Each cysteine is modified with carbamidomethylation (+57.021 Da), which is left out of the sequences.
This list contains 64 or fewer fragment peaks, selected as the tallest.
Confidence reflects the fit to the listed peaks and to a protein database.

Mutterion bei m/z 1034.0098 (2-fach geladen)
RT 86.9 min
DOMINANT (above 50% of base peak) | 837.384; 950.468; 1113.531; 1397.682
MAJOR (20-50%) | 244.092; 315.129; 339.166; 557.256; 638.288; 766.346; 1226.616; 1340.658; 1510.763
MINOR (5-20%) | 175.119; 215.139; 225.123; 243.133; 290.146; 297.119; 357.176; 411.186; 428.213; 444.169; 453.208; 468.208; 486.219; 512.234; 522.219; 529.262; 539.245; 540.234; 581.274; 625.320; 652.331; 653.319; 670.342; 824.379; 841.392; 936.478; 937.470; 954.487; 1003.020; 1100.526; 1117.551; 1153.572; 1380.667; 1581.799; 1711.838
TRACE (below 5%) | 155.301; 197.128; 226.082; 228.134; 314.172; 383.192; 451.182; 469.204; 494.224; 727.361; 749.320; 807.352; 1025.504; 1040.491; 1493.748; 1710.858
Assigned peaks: {"175.119": "y1", "215.139": "a2", "225.123": "b2-H2O", "226.082": "int(NE-H2O)", "228.134": "int(LN)", "243.133": "b2", "244.092": "int(NE)", "290.146": "y2", "297.119": "int(NEA-H2O)", "314.172": "int(EAL)", "315.129": "int(NEA)", "339.166": "b3-H2O", "357.176": "b3", "428.213": "int(LNEA)", "453.208": "y3", "468.208": "b4-H2O", "486.219": "b4", "529.262": "a5", "539.245": "b5-H2O", "540.234": "b5-NH3", "557.256": "b5", "638.288": "y5", "652.331": "b6-H2O", "653.319": "b6-NH3", "670.342": "b6", "727.361": "b7", "749.320": "y6-NH3", "766.346": "y6", "824.379": "b8-NH3", "837.384": "y7", "936.478": "b9-H2O", "950.468": "y8", "954.487": "b9", "1025.504": "precursor-NH3²⁺", "1100.526": "b10-NH3", "1113.531": "y9", "1117.551": "b10", "1226.616": "y10", "1340.658": "y11", "1397.682": "y12", "1493.748": "y13-NH3", "1510.763": "y13", "1581.799": "y14"}
ID: ELNEALGNLYIAQGQYDR
Conf.: very strong, 99%
Runners-up: none close
Mods: none
Elemental formula: C90H139N25O31
Intensity explained: 87%
Bond coverage: 15 of 17
Measured neutral mass: 2066.005 Da
Order not shown by the fragments: E1-L2, G14-Q15

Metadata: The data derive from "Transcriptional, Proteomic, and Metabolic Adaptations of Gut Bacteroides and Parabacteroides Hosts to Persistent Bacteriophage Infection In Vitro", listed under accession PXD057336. Proteins were cut into peptides with trypsin. Instrument: Orbitrap Exploris 480, HCD.